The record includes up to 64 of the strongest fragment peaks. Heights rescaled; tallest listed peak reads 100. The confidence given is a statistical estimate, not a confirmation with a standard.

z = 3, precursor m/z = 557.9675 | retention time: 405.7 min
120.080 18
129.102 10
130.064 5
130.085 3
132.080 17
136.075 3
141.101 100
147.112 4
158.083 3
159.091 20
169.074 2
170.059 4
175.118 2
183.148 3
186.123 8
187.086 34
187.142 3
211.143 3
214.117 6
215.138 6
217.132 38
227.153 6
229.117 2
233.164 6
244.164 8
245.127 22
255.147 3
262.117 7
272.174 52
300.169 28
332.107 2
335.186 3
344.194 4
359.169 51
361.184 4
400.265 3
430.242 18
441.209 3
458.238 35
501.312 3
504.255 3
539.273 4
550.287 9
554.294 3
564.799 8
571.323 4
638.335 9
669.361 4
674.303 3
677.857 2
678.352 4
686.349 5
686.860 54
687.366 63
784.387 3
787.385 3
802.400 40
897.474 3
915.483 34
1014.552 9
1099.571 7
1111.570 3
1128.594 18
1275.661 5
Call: LWPFNVIDEGTRPK, probability 98%
Calculated monoisotopic mass: 1670.8780 Da
Precursor mass error: +1.6 ppm
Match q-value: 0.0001
From protein: Heat shock cognate protein 70 (TRIADDRAFT_38294, B3S8M5)
Order not shown by the fragments: L1-W2, E9-G10
Peak identities: 687.366 is y12(2+)+i | 686.860 is y12(2+) | 272.174 is a2 | 359.169 is int PFN | 802.400 is y7 | 217.132 is int PF-28 | 458.238 is int PFNV | 915.483 is y8 | 300.169 is b2 | 245.127 is int PF | 159.091 is imm W | 120.080 is imm F | 1128.594 is y10 | 129.102 is y1-18 | 1014.552 is y9 | 638.335 is y11(2+) | 244.164 is y2 | 186.123 is int NV-28 | 564.799 is y10(2+) | 262.117 is int FN | 214.117 is int NV | 686.349 is int PFNVID | 1275.661 is y11 | 678.352 is y12-17(2+) | 344.194 is y6(2+) | 147.112 is y1 | 669.361 is y6-18 | 571.323 is int PFNVI | 361.184 is int FNV | 335.186 is y6-18(2+) | 400.265 is y3 | 784.387 is y7-18 | 501.312 is y4 | 130.085 is y1-17 | 897.474 is y8-18 | 1111.570 is y10-17 | 677.857 is y12-18(2+) | 229.117 is int ID

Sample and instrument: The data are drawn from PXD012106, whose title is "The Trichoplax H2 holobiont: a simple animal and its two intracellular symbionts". The sample was sourced from Trichoplax sp. H2. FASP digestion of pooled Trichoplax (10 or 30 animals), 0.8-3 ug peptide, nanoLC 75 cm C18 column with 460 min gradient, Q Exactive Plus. Recorded for this sample: material: whole animals. The protein sample was treated with trypsin for digestion. Method used for fragmentation: HCD.